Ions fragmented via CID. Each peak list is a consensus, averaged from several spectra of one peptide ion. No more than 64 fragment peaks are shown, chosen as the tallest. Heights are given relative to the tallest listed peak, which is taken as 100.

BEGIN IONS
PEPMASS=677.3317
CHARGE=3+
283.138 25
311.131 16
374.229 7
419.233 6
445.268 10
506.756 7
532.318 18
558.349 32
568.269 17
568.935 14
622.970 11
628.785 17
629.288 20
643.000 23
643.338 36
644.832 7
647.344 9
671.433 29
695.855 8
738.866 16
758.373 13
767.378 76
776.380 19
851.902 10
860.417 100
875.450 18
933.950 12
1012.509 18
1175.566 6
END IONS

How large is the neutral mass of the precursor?
2028.973 Da = 3 × (m/z − 1.00728).

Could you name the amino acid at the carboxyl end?
R, arginine.

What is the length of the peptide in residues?
16 residues long.

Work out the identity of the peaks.
419.233  y3
532.318  y4
647.344  y5
776.380  y6
875.450  y7
1012.509  y8
506.756  y8++
1175.566  y9
644.832  y10++
738.866  y12++
767.378  y13++
860.417  y14++
933.950  y15++
622.970  y15+++
311.131  b2
758.373  y6-H2O
851.902  y14-NH3++
283.138  a2

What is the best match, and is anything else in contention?
YFWGSTLYHVEDLPFR
Confidence: high, 99%